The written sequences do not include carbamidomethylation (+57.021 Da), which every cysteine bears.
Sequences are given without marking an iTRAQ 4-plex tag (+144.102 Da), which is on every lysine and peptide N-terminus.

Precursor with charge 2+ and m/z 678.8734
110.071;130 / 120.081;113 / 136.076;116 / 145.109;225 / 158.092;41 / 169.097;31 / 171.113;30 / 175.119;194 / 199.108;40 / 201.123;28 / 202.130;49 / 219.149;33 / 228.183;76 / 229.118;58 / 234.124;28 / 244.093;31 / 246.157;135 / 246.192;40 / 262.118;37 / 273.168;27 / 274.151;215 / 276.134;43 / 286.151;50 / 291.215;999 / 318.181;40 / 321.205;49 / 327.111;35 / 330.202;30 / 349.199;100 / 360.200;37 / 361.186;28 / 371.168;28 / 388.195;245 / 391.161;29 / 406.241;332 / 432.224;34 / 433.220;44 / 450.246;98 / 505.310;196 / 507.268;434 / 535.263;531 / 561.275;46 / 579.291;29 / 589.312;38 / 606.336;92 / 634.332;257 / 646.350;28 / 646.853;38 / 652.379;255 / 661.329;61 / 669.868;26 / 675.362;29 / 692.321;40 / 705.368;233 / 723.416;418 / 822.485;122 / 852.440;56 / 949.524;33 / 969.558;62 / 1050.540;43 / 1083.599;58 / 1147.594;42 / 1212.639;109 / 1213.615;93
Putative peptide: ENFVAFVDK, 99%
Modifications: only the fixed ones
Formula: C58[13C]6H97N13[15N]2O17
Precursor mass error: -0.5 ppm
Bonds covered: 8 of 8
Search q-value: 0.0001
Protein's organism: Bos taurus
Neutral mass: 1355.732 Da
Peptide ends: one end was not made by the enzyme
Peak identities:
mz,ion
291.215,y1+
406.241,y2+
505.310,y3+
652.379,y4+
723.416,y5+
822.485,y6+
969.558,y7+
1083.599,y8+
274.151,b1+
388.195,b2+
535.263,b3+
634.332,b4+
705.368,b5+
852.440,b6+
318.181,y4-NH3++
371.168,b2-NH3+
246.157,a1+
360.200,a2+
507.268,a3+
606.336,a4+
669.868,precursor-H2O++
171.113,VA internal
234.124,NF-CO internal
262.118,NF internal
361.186,NFV internal
432.224,NFVA internal
120.081,imm. F
145.109,cleaved tag

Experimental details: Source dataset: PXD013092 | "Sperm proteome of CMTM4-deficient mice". The sample derives from Mus musculus. Sample details: material: sperm; itraq mix: Cmtm4 knockout and wild type. Proteins were subjected to digestion with trypsin. The mass spectrometer used for acquisition was Q Exactive.